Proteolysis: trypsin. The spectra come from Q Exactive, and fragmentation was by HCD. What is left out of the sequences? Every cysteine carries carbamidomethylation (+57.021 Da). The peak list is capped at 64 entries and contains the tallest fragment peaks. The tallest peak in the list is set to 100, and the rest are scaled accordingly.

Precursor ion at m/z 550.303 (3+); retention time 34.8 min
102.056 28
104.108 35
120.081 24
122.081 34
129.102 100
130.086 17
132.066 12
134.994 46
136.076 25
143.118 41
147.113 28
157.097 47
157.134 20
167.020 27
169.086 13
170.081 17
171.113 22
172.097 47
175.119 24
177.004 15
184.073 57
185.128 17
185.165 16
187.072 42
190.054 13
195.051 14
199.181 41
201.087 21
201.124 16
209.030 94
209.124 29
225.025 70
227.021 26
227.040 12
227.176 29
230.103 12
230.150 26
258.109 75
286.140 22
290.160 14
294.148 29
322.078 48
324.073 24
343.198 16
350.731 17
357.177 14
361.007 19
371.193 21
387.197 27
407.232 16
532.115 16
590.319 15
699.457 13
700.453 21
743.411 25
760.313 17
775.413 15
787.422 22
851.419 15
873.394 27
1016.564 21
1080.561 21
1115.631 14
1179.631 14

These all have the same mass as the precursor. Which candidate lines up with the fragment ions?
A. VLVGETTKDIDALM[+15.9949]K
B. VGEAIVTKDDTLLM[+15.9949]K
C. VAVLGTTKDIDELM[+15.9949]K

B, namely VGEAIVTKDDTLLM[+15.9949]K.

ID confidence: 99%
Peak labels:
129.10: a2
258.11: internal-GEA
157.10: b2
294.15: y2
102.06: E immonium
147.11: y1
230.15: y2-CH4SO
743.41: y14-CH4SO++
286.14: b3
787.42: y7-CH4SO
1016.56: y9-CH4SO
371.19: internal-GEAI
1080.56: y9
130.09: y1-NH3
407.23: y3
775.41: y14++
851.42: y7
590.32: y10++
1115.63: y10-CH4SO
1179.63: y10
357.18: b4